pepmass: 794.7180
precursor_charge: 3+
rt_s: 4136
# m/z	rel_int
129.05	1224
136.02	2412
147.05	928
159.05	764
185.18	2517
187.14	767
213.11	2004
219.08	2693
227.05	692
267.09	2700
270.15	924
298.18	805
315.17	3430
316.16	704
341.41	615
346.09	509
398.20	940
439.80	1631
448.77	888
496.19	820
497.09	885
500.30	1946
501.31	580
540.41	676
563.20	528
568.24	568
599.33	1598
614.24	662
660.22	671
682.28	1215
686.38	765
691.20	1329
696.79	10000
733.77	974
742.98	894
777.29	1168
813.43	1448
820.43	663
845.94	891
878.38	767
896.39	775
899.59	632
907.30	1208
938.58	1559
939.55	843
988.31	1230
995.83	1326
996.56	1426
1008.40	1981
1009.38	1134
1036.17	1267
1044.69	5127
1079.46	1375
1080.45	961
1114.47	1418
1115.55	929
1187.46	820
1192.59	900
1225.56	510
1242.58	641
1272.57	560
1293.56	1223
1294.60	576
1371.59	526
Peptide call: YMPN(deam)GGAVANITLATSESWRDK
Chance of being right: 90%
Could also be: none close
Calculated mass: 2381.1322 Da | Precursor mass error: +0.0 ppm | Backbone bonds with an ion: 12 of 21
Peaks accounted for: 129.05 is y1-H2O; 136.02 is imm. Y; 147.05 is y1; 159.05 is imm. W; 267.09 is a2; 346.09 is y5++; 540.41 is y9++; 691.20 is y5; 696.79 is y20+++; 820.43 is y6; 845.94 is y15++; 907.30 is y7; 938.58 is y18++; 995.83 is y19++; 1008.40 is y8; 1009.38 is y8 isotope; 1044.69 is y20++; 1079.46 is y9; 1080.45 is y9 isotope; 1192.59 is y10; 1293.56 is y11; 1294.60 is y11 isotope

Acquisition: Digest: trypsin. The measurements used Orbitrap Fusion as the mass spectrometer and HCD for fragmentation. Fragment m/z values are accurate only to about 0.5.